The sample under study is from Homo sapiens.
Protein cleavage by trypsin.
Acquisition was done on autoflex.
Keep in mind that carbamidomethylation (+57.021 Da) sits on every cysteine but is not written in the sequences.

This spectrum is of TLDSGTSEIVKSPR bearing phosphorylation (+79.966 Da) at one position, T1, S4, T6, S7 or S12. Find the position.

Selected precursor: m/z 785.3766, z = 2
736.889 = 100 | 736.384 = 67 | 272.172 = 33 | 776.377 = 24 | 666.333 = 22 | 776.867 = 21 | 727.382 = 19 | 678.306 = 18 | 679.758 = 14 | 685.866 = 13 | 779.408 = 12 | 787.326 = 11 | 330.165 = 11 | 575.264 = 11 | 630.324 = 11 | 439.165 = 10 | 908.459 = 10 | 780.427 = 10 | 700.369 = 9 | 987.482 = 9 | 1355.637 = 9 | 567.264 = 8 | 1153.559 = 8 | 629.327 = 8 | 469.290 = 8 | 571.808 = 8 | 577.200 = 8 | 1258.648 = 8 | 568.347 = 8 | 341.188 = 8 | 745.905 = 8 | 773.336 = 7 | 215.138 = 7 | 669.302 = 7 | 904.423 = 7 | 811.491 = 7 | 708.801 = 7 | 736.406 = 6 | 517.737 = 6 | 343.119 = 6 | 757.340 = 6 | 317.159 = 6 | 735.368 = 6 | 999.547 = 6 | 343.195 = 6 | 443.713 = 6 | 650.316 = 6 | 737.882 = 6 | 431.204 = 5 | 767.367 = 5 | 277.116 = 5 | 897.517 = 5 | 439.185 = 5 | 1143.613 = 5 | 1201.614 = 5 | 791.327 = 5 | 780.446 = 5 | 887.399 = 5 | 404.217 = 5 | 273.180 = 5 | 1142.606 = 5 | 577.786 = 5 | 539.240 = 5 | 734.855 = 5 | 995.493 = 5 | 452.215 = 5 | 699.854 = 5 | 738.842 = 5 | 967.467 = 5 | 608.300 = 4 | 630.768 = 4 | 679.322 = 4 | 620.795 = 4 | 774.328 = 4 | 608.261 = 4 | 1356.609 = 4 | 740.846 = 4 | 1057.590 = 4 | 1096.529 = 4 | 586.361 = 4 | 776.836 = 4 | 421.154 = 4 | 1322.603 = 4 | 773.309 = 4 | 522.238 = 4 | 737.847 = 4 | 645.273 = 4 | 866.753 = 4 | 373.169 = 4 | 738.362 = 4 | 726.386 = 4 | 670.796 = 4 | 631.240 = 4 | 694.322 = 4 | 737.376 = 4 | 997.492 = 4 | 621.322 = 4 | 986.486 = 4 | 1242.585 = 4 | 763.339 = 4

ion(s): y3 at 439.165, y5 at 666.333 and y6 at 779.408 | fits: S12 | does not fit: S7. A modification at S12 accounts for b6 at 575.264, y5 at 666.333 and y6 at 779.408, whereas one at T6 does not. Checked against b6 at 575.264, y5 at 666.333 and y6 at 779.408: S12 fits, no fit for S4. Localized to S12: TLDSGTSEIVKS[Phospho]PR.

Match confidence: 99%
Peak identities: y2 (272.172), y3 (439.165), y4 (567.264), y5 (666.333), y6 (779.408), y7 (908.459), y8 (995.493), y9 (1096.529), y10 (1153.559), y11^2+ (620.795), y12 (1355.637), y12^2+ (678.306), y13^2+ (734.855), b2 (215.138), b3 (330.165), b6 (575.264), b8 (791.327), b9 (904.423), y3-H3PO4 (341.188), y3-H2O (421.154), y4-H3PO4 (469.290), y5-H3PO4 (568.347), y8-H3PO4 (897.517), y11-H3PO4 (1142.606), y11-H3PO4^2+ (571.808), y12-H3PO4^2+ (629.327), y12-H2O^2+ (669.302), y13-H3PO4^2+ (685.866), b8-H2O (773.336), parent-H3PO4^2+ (736.384), parent-H2O^2+ (776.377), parent-NH3^2+ (776.867), internal-LDSG (373.169), parent-H3PO4^2+ iso1 (736.889), y11-H3PO4 iso1 (1143.613)